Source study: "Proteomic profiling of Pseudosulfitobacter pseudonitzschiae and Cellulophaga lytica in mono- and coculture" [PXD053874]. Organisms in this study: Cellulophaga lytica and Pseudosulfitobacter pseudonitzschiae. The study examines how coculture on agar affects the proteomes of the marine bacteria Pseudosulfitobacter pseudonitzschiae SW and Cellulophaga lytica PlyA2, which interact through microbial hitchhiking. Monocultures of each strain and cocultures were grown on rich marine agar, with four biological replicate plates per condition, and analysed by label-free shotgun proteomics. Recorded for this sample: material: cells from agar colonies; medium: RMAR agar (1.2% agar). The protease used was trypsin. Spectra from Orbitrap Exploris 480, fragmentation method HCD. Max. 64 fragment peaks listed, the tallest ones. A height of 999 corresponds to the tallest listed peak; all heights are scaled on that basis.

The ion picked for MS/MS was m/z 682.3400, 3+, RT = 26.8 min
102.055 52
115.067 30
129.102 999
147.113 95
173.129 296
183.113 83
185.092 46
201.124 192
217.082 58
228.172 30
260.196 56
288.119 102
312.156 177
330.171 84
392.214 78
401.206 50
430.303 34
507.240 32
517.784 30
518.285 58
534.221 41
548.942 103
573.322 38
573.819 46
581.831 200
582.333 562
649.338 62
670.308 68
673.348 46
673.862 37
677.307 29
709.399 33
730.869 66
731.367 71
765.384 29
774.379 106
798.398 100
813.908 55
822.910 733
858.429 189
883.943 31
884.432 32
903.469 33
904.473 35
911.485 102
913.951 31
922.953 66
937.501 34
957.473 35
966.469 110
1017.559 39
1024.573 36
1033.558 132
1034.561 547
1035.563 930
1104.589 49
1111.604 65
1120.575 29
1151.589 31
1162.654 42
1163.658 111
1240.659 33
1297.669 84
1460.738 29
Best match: LSEAPSYGESIIKYDASSK (confidence 99%)
Modifications: none
Elemental formula: C90H141N21O33
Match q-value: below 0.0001
Protein match: Cobyrinic acid ac-diamide synthase (Celly_0247, F0RH44)
Position in protein: 219-237
Taxon: Cellulophaga lytica
Observed mass: 2043.998 Da
Residues the ladder does not order: A16-S18
Matched peaks:
129.10,y1-H2O+
822.91,y15++
173.13,a2+
201.12,b2+
858.43,y16++
312.16,b3-H2O+
966.47,y18++
774.38,y14++
288.12,int SEA
911.49,y8+
798.40,y7+
147.11,y1+
1297.67,y12+
330.17,b3+
183.11,b2-H2O+
392.21,y4+
731.37,y13++ isotope
670.31,y6+
922.95,y17++
730.87,y13++
1111.60,y10+
649.34,y12++
813.91,y15-H2O++
102.06,imm(E)
401.21,b4+
534.22,int PSYGE
1024.57,y9+
957.47,y18-H2O++
1240.66,y11+
507.24,y5+
913.95,y17-H2O++
1460.74,y13+
765.38,y14-H2O++